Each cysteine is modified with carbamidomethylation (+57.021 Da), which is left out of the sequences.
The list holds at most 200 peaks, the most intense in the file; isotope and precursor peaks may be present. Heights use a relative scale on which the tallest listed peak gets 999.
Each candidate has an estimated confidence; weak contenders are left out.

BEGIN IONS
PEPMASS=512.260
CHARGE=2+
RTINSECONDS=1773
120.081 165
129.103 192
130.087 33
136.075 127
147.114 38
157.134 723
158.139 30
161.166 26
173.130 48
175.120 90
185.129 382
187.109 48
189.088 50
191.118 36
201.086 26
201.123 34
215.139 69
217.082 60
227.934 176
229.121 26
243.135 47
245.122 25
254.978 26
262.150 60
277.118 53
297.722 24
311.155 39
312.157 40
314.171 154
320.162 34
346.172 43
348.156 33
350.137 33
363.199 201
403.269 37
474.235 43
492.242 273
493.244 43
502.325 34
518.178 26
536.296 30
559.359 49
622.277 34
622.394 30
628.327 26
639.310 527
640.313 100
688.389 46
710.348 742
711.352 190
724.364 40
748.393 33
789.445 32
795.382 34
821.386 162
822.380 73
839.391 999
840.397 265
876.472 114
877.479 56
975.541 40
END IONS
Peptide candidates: {"ALEAFETSR": "high, 99%"}
Modifications: none
Formula: C44H70N12O16
Share of listed intensity explained: 77%
Backbone bonds with an ion: 7 of 8
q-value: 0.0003
Protein: Sorbitol dehydrogenase (Sord, G5BF71)
Location: 331-339
Taxon: Heterocephalus glaber
Order not shown by the fragments: A1-L2
Peaks accounted for: 120.081 = immonium F | 157.134 = a2 | 158.139 = a2 isotope | 175.120 = y1 | 185.129 = b2 | 189.088 = int. TS | 201.086 = int. EA | 215.139 = int. LE-CO | 243.135 = int. LE | 245.122 = y2-NH3 | 262.150 = y2 | 277.118 = int. FE | 311.155 = y5-H2O^2+ | 314.171 = b3 | 320.162 = y5^2+ | 346.172 = y3-NH3 | 348.156 = int. EAF | 363.199 = y3 | 474.235 = y4-H2O | 492.242 = y4 | 493.244 = y4 isotope | 639.310 = y5 | 640.313 = y5 isotope | 710.348 = y6 | 711.352 = y6 isotope | 821.386 = y7-H2O | 839.391 = y7 | 840.397 = y7 isotope

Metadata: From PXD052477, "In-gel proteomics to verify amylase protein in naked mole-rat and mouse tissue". Species listed for the study: Mus musculus and Heterocephalus glaber. The enzyme used for digestion was trypsin. Recorded with HCD fragmentation (instrument: Orbitrap Exploris 480).